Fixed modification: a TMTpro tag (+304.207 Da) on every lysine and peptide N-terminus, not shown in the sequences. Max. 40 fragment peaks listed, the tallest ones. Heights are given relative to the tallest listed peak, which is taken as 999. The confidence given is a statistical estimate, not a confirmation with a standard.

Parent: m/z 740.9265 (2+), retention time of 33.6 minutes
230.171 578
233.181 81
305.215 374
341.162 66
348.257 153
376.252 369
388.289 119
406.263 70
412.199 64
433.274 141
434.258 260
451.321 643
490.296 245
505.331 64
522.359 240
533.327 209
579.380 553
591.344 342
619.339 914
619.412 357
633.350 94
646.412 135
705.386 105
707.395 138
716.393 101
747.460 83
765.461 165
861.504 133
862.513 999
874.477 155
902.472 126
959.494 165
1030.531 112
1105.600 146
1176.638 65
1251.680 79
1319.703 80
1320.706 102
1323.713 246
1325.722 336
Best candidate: AGGEPWGAK (99%)
Molecular formula: C55[13C]14H107N13[15N]4O18
Theoretical neutral mass: 1479.8331 Da
Precursor error: +3.6 ppm
Explained intensity: 65%
Stretches of unproven order: none
Identified fragments:
  451.321 y1
  522.359 y2
  579.380 y3
  765.461 y4
  862.513 y5
  1105.600 y8
  376.252 b1
  433.274 b2
  490.296 b3
  619.339 b4
  716.393 b5
  902.472 b6
  959.494 b7
  1030.531 b8
  505.331 y2-NH3
  348.257 a1
  591.344 a4
  874.477 a6
  341.162 int PWG
  412.199 int PWGA
  305.215 whole tag
Probably mixed in: EVLTNPAK (2+, m/z 740.46): b2 533.327, y3 619.412, b3 646.412, b4 747.460, b5 861.504

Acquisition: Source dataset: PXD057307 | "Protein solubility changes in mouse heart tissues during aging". This one is from Mus musculus. The digest was prepared with trypsin. Recorded with HCD fragmentation (instrument: Q Exactive HF).